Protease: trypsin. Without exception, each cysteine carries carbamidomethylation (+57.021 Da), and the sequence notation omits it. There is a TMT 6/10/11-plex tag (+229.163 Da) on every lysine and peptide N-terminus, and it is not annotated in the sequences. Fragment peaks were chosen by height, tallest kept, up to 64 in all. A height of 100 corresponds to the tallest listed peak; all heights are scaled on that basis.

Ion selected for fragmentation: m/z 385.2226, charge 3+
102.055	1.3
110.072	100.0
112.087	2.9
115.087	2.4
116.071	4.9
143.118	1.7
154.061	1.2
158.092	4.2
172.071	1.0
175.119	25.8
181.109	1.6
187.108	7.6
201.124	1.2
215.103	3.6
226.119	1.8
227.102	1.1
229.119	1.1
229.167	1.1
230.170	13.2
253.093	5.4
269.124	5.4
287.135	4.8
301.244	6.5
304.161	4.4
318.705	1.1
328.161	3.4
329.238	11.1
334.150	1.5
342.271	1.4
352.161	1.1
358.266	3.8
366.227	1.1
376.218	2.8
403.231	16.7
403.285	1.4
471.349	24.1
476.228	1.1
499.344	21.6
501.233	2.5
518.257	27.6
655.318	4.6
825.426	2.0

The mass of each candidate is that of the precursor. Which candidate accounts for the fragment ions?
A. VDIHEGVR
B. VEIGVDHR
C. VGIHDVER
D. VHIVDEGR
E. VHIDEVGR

VGIHDVER, listed as C.

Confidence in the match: 0.99
Assigned peaks:
* 175.119 = y1
* 304.161 = y2
* 403.231 = y3
* 518.257 = y4
* 655.318 = y5
* 328.161 = y5²⁺
* 825.426 = y7
* 329.238 = b1
* 499.344 = b3
* 318.705 = b4²⁺
* 376.218 = b5²⁺
* 158.092 = y1-NH3
* 287.135 = y2-NH3
* 501.233 = y4-NH3
* 301.244 = a1
* 358.266 = a2
* 471.349 = a3
* 187.108 = int. DV-CO
* 201.124 = int. VE-CO
* 215.103 = int. DV
* 229.119 = int. VE
* 253.093 = int. HD
* 352.161 = int. HDV
* 102.055 = immonium E
* 110.072 = immonium H
* 112.087 = immonium R-NH3
* 230.170 = intact tag